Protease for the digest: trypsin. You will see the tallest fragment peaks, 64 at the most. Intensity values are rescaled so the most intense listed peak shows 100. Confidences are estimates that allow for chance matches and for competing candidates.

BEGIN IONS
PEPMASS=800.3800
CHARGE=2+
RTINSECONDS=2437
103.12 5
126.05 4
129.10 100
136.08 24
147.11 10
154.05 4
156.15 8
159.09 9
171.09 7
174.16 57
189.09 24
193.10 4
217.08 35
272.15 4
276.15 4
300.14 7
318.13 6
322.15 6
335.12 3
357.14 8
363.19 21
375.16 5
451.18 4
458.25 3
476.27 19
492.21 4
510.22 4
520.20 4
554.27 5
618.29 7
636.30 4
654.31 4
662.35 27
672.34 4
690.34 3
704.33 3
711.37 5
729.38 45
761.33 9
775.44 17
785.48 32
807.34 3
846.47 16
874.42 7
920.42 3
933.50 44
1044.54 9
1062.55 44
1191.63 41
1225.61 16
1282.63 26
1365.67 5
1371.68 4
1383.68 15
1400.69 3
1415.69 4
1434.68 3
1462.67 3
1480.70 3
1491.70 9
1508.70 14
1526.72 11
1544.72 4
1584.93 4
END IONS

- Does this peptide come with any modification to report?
  None to report.

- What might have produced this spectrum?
  SETGYESALWLSEK [99%]

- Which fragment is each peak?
  * 129.10 = y1-H2O
* 136.08 = imm. Y
* 147.11 = y1
* 189.09 = a2
* 217.08 = b2
* 276.15 = y2
* 318.13 = b3
* 357.14 = b4-H2O
* 363.19 = y3
* 451.18 = int(ETGY)
* 458.25 = y8-H2O++
* 476.27 = y4
* 520.20 = b5-H2O
* 662.35 = y5
* 775.44 = y6
* 846.47 = y7
* 933.50 = y8
* 1044.54 = y9-H2O
* 1062.55 = y9
* 1225.61 = y10
* 1282.63 = y11
* 1365.67 = y12-H2O
* 1383.68 = y12

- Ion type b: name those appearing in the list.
  b2 and b3.

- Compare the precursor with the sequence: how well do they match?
  The theoretical value, m/z 800.3805, yields a relative error of -0.6 ppm.